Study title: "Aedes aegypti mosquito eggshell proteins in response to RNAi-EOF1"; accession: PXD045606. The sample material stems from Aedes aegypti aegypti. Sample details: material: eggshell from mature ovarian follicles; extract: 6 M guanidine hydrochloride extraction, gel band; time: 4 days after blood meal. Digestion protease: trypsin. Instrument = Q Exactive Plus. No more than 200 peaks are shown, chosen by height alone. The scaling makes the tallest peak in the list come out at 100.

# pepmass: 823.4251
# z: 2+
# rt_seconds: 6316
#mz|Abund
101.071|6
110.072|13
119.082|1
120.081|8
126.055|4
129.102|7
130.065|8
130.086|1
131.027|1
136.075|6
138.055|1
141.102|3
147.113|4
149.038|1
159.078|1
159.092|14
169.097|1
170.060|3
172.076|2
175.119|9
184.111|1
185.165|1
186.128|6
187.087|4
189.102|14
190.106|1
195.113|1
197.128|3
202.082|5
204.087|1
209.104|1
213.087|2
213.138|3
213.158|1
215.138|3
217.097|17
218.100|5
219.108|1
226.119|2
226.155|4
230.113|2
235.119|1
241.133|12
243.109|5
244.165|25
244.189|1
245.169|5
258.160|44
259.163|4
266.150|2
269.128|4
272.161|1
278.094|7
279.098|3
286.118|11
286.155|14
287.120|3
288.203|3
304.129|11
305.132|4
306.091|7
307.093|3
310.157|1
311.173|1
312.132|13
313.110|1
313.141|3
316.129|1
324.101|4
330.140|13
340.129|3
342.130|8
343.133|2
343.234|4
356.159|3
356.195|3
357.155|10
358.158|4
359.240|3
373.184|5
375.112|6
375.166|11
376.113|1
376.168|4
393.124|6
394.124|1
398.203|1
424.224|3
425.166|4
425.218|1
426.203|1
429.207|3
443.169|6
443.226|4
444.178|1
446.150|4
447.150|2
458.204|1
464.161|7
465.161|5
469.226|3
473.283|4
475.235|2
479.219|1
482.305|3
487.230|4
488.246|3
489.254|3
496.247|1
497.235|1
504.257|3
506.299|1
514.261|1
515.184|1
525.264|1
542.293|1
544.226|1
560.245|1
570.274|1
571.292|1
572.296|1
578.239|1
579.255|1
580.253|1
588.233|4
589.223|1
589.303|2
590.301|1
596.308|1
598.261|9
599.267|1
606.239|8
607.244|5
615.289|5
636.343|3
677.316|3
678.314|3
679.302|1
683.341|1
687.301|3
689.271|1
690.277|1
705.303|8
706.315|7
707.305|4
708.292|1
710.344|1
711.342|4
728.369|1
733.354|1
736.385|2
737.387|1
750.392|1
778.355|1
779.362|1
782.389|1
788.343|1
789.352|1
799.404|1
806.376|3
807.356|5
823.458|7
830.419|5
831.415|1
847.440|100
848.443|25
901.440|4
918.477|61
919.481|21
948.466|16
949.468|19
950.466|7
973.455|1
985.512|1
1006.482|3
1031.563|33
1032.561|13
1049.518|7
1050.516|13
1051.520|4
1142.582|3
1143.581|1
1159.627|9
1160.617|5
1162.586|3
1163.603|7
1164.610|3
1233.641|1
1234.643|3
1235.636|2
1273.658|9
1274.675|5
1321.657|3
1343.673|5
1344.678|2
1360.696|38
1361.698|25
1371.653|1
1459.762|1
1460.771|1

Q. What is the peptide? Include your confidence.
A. WVSNQLAPNYNALR (confidence 99%)

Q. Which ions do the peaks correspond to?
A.
| m/z | ion |
|---|---|
| 101.071 | immonium Q |
| 136.075 | immonium Y |
| 141.102 | AP-CO internal |
| 159.092 | immonium W |
| 169.097 | AP internal |
| 175.119 | y_1 |
| 202.082 | SN internal |
| 243.109 | NQ internal |
| 258.160 | a_2 |
| 259.163 | a_2 isotope |
| 286.155 | b_2 |
| 288.203 | y_2 |
| 312.132 | SNQ-H2O internal |
| 330.140 | SNQ internal |
| 356.195 | NQL internal |
| 359.240 | y_3 |
| 373.184 | b_3 |
| 375.166 | PNY internal |
| 376.168 | PNY internal isotope |
| 424.224 | y_7^2 |
| 429.207 | VSNQ internal |
| 443.226 | SNQL internal |
| 473.283 | y_4 |
| 487.230 | b_4 |
| 560.245 | PNYNA internal |
| 598.261 | b_5-NH3 |
| 599.267 | b_5-NH3 isotope |
| 615.289 | b_5 |
| 636.343 | y_5 |
| 711.342 | b_6-NH3 |
| 728.369 | b_6 |
| 750.392 | y_6 |
| 782.389 | b_7-NH3 |
| 799.404 | b_7 |
| 830.419 | y_7-NH3 |
| 831.415 | y_7-NH3 isotope |
| 847.440 | y_7 |
| 848.443 | y_7 isotope |
| 918.477 | y_8 |
| 919.481 | y_8 isotope |
| 1031.563 | y_9 |
| 1032.561 | y_9 isotope |
| 1159.627 | y_10 |
| 1273.658 | y_11 |
| 1343.673 | y_12-NH3 |
| 1344.678 | y_12-NH3 isotope |
| 1360.696 | y_12 |
| 1361.698 | y_12 isotope |
| 1459.762 | y_13 |
| 1460.771 | y_13 isotope |

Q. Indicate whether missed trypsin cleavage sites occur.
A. Zero.

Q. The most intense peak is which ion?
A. Ion: y_7. m/z: 847.440. Corresponds to the last 7 residues (PNYNALR), charge 1+.